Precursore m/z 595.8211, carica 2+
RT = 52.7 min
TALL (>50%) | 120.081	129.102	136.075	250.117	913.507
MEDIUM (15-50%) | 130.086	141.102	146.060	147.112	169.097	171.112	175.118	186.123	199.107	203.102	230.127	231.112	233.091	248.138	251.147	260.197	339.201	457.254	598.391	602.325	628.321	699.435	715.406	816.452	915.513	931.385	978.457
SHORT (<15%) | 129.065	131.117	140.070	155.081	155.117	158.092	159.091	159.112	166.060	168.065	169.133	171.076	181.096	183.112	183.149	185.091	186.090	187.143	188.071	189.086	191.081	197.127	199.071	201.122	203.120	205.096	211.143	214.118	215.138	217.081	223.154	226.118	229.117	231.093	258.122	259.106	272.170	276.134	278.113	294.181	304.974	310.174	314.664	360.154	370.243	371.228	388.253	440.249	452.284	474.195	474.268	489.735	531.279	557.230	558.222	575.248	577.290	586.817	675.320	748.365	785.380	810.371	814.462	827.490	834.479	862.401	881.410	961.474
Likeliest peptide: QFTDTPLQIK
Reliability: 99%
Molecular formula: C54H87N13O17
Bond coverage: 7 of 9
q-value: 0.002
Peptide ends: one end was not made by the enzyme
Fragment matches:
147.112	y1
260.197	y2
388.253	y3
598.391	y5
699.435	y6
814.462	y7
915.513	y8
276.134	b2
129.102	y1-H2O
130.086	y1-NH3
370.243	y3-H2O
371.228	y3-NH3
258.122	b2-H2O
259.106	b2-NH3
360.154	b3-NH3
474.195	b4-H2O
575.248	b5-H2O
785.380	b7-H2O
248.138	a2
586.817	precursor-H2O(2+)
339.201	int PLQ
440.249	int TPLQ
452.284	int PLQI
120.081	imm(F)

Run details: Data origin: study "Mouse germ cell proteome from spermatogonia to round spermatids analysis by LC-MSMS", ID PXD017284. The specimen is from Mus musculus. Conditions of this sample: material: male germ cells; fraction: fraction 2. The protease here was trypsin. MS instrument: Q Exactive HF | fragmentation: HCD.